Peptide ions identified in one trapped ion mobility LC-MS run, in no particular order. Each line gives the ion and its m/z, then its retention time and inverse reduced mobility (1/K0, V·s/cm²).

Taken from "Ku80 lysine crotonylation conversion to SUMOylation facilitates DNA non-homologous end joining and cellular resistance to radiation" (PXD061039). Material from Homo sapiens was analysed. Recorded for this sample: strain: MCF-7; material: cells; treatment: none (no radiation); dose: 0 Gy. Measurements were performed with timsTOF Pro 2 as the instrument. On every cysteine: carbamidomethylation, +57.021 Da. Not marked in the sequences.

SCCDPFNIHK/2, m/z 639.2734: 15.1 min, 1/K0 0.949